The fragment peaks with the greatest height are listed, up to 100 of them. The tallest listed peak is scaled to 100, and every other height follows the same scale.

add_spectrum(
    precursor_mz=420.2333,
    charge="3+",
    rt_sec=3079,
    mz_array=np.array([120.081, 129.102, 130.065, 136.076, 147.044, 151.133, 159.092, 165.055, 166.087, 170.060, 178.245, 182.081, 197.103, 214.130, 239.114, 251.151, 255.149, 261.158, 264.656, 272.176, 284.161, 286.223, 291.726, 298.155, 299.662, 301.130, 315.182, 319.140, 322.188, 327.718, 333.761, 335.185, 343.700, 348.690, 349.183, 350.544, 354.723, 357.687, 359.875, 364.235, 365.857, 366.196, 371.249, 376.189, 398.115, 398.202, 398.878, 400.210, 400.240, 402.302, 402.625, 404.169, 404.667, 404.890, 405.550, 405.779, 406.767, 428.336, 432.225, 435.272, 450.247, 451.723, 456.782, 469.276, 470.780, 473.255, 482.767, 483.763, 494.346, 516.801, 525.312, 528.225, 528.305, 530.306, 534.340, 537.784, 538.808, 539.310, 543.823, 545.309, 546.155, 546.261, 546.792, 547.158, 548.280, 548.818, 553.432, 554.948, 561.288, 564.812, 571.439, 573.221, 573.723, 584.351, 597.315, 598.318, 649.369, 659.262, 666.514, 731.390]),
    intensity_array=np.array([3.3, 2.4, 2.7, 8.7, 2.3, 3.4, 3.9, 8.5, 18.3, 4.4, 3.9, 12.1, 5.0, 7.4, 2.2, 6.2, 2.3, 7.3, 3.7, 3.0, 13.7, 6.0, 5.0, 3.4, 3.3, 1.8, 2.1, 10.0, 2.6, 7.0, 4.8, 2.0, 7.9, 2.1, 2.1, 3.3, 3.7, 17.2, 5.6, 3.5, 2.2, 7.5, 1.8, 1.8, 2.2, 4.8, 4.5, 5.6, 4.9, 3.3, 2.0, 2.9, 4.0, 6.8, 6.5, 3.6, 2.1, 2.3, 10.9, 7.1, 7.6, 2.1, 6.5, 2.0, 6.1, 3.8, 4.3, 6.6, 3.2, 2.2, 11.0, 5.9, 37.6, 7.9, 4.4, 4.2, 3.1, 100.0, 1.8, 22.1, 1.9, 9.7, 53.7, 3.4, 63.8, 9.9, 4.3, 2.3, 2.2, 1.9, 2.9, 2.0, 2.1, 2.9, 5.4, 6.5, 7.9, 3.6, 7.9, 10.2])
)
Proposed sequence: GRWKWLLHY
Reliability: 0.99
Modifications: none; Theoretical neutral mass: 1257.6771 Da; Precursor mass error: +0.8 ppm; Intensity explained: 36%; Bonds covered: 7 of 8; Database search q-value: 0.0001; From protein: Protein TASOR 2 (TASOR2, Q5VWN6); Position in protein: 2312-2320; Order not fixed by the main ion series: G1-R2
Fragment ions: 136.076 (immonium Y), 159.092 (immonium W), 182.081 (y1), 197.103 (b2-NH3), 214.130 (b2), 264.656 (b4²⁺), 301.130 (y2-H2O), 319.140 (y2), 348.690 (b5-H2O²⁺), 349.183 (b5-NH3²⁺), 364.235 (internal-LLH), 366.196 (y5²⁺), 400.210 (b3), 432.225 (y3), 470.780 (b7²⁺), 528.305 (b4), 530.306 (b8-H2O²⁺), 539.310 (b8²⁺), 545.309 (y4), 731.390 (y5)

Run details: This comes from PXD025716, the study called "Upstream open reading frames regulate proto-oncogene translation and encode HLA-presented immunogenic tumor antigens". The sample was obtained from Homo sapiens. Sample details: material: CD34-enriched hematopoietic progenitor cells from mobilized blood; clinical group: benign (no hematological malignancy); extract: HLA class I peptides (W6/32 immunoaffinity); method: nano-LC-MS/MS, Orbitrap Fusion Lumos, CID, positive. Peptides analyzed as is, no protease digest. The method of fragmentation was CID.